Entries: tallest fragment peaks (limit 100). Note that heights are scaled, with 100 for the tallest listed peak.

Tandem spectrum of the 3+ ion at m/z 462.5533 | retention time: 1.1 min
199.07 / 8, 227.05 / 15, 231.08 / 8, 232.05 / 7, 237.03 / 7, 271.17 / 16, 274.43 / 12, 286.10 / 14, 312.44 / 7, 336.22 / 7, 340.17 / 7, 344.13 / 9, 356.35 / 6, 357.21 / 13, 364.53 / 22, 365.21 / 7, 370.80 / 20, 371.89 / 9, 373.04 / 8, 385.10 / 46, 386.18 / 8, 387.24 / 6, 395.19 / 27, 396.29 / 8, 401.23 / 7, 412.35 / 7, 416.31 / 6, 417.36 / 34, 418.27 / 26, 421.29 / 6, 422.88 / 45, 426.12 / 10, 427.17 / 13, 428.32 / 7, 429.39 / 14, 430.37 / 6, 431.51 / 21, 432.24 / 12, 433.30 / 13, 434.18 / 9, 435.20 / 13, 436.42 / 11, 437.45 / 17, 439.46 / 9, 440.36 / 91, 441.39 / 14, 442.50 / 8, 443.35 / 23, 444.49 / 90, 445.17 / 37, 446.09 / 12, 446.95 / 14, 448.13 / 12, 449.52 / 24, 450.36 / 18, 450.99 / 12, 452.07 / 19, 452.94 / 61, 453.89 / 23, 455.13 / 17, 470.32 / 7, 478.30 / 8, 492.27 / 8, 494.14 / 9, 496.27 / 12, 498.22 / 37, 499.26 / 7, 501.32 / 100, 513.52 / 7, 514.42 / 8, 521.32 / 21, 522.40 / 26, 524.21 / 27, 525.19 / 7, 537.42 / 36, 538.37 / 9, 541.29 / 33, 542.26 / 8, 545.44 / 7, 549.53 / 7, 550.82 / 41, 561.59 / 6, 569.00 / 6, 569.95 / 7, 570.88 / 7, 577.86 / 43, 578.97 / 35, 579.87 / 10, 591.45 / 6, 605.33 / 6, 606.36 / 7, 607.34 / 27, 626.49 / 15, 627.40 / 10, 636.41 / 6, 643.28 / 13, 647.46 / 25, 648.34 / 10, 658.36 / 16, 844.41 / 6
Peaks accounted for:
b3+	286.10
y6++	364.53
b4+	385.10
b4+ 13C	386.18
y3+	395.19
y3+ 13C	396.29
b8-H2O++	422.88
y7++	444.49
b9++	496.27
b5+	498.22
b5+ 13C	499.26
y8++	501.32
y4+	524.21
y4+ 13C	525.19
y9++	550.82
b10++	577.86
b11++	606.36
y10++	607.34
b6+	658.36
Rank 1: GDIVLC[+57.0215]GFEYGR 99%
Mods: carbamidomethylation on C6; Molecular formula: C61H92N16O19S; Calculated mass: 1384.6445 Da; Share of listed intensity explained: 33%; Cleavages seen: 9 of 11; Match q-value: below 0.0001

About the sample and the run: Peptides were produced with trypsin as the protease. MS instrument: LTQ Orbitrap Velos. Low-resolution MS/MS; allow 0.5 m/z on fragment masses.